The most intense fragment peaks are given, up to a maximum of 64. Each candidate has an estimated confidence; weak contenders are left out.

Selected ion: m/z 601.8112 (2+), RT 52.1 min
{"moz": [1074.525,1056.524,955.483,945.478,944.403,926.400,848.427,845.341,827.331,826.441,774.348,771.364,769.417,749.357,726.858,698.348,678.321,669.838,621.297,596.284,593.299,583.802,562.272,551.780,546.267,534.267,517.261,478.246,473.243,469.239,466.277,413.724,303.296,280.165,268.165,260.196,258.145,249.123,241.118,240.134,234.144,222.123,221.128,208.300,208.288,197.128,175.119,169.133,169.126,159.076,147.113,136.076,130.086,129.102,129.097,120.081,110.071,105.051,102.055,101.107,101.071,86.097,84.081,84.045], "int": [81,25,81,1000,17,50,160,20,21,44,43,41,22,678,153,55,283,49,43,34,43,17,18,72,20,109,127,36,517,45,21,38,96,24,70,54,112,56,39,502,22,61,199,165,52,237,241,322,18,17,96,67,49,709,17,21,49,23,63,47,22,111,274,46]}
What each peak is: {"imm(E-H2O)": 84.045, "imm(K-NH3)": 84.081, "a_1": 101.107, "imm(E)": 102.055, "imm(F)": 120.081, "internal PV-CO": 169.133, "y_1": 175.119, "internal PV": 197.128, "b_2-H2O": 240.134, "b_2-NH3": 241.118, "b_2": 258.145, "internal PVA": 268.165, "y_9++": 473.243, "y_4": 534.267, "precursor-NH3++": 593.299, "y_5": 621.297, "y_6": 678.321, "y_7": 749.357, "y_8": 848.427, "y_9": 945.478, "y_10": 1074.525}
Likeliest peptide: KEPVAGSPFDR (prob. 0.99)
PTMs: none
Formula: C53H83N15O17
Theoretical neutral mass: 1201.6091 Da
Share of listed intensity explained: 62%
Cleavages seen: 8 of 10
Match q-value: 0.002
Source protein: Hypermethylated in cancer 2 protein (Hic2, Q9JLZ6)
Protein positions: 343-353
Protein's organism: Mus musculus

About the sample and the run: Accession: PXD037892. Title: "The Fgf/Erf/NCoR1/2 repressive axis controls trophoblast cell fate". The sample was sourced from Mus musculus. Experimental condition: strain: TSGFP trophoblast stem cell line; material: trophoblast stem cells; genotype: Tbl1x-3xFlag overexpression; treatment: PD0325901; dose: 3 µM; extract: anti-FLAG co-immunoprecipitation of nuclear extract, on-bead digest; method: Q Exactive HF. For digestion, trypsin was used. These are HCD spectra.